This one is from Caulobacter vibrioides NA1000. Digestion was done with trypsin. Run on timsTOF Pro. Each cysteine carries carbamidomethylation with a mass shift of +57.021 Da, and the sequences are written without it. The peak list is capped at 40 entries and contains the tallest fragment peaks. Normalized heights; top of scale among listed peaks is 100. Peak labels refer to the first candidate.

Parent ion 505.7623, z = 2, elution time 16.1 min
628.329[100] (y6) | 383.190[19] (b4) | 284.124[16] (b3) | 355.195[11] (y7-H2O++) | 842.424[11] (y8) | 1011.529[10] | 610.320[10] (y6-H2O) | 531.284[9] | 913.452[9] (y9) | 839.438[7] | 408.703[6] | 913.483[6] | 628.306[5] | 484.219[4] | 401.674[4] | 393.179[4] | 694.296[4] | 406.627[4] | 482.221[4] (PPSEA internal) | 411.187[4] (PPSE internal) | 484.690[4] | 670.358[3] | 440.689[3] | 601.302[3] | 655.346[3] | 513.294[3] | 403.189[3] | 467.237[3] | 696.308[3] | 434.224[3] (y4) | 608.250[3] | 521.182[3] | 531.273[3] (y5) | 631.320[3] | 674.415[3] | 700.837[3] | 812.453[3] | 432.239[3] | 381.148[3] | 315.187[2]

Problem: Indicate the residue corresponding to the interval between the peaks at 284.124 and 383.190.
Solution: The peaks are 99.066 apart, matching valine (V) with residue mass 99.068.

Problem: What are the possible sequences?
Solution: PADVPPSEAK
Confidence: 0.99
Competing matches: -

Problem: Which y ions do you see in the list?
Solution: y4, y5, y6, y8 and y9.

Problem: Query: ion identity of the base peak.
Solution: The m/z 628.329 peak is y6, meaning the last 6 residues (PPSEAK), charge 1+.

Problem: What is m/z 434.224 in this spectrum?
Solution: m/z 434.224 is assigned as y4, that is, the last 4 residues (SEAK), charge 1+.

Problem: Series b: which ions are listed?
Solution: b3 and b4.